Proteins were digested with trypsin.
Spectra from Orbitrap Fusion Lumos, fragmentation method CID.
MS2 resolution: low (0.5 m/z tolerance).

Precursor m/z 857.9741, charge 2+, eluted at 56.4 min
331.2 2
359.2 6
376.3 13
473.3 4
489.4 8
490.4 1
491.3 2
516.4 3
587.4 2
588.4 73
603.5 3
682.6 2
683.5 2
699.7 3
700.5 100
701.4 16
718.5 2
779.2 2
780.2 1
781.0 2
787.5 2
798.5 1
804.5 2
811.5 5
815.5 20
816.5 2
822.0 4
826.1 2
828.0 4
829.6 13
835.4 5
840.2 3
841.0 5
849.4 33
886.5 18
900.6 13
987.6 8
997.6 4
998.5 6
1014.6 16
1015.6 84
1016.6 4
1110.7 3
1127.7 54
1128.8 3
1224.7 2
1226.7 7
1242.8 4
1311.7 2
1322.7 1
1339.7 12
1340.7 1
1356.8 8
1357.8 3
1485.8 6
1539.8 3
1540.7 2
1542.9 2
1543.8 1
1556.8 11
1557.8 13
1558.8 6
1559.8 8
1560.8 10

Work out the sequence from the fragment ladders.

The precursor sits at m/z 857.9741 with charge 2+, so the neutral mass is 1713.934 Da.

From the C-terminus, the y series, with water plus one proton (19.018) as its origin:
y1 376.3: +357.3 = K(+229.16)
y2 489.4: +113.1 = L/I
y3 603.5: +114.1 = N
y4 700.5: +97.0 = P
y5 829.6: +129.1 = E
y6 900.6: +71.0 = A
y7 1014.6: +114.0 = N
y8 1127.7: +113.1 = L/I
y9 1242.8: +115.1 = D
y10 1356.8: +114.0 = N
Going from the last y ion to the whole peptide (MH+): 358.1 = E with the terminal +229.16

b ions, from the N-terminus, starting at a proton (1.007):
b1 359.2: +358.2 = E with the terminal +229.16
b2 473.3: +114.1 = N
b3 588.4: +115.1 = D
b4 701.4: +113.0 = L/I
b5 815.5: +114.1 = N
b6 886.5: +71.0 = A
b7 1015.6: +129.1 = E
b9 1226.7: +211.1 = possibly N + P (order not shown)
b10 1339.7: +113.0 = L/I
From the final b ion to the full peptide (MH+, water subtracted): 357.2 = K(+229.16)

Answer: the peptide is [TMT6plex]-ENDLNAEPNLK[TMT6plex], with calculated mass 1713.930 Da. The ladders do not distinguish L from I.

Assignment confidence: 99%
Interpreted peaks: 700.5 = y4 | 1015.6 = b7 | 588.4 = b3 | 1127.7 = y8 | 849.4 = precursor-H2O²⁺ | 815.5 = b5 | 886.5 = b6 | 701.4 = b4 | 1014.6 = y7 | 376.3 = y1 | 900.6 = y6 | 829.6 = y5 | 1339.7 = b10 | 489.4 = y2 | 1356.8 = y10 | 987.6 = a7 | 1226.7 = b9 | 359.2 = b1 | 998.5 = b7-NH3 | 811.5 = y5-H2O | 1242.8 = y9 | 473.3 = b2 | 1016.6 = b7 13C | 1110.7 = y8-NH3 | 1357.8 = y10 13C | 1128.8 = y8 13C | 603.5 = y3 | 816.5 = b5 13C | 1224.7 = y9-H2O | 1311.7 = a10 | 331.2 = a1 | 787.5 = a5 | 682.6 = y4-H2O | 1340.7 = b10 13C | 1322.7 = b10-NH3 | 798.5 = b5-NH3 | 490.4 = y2 13C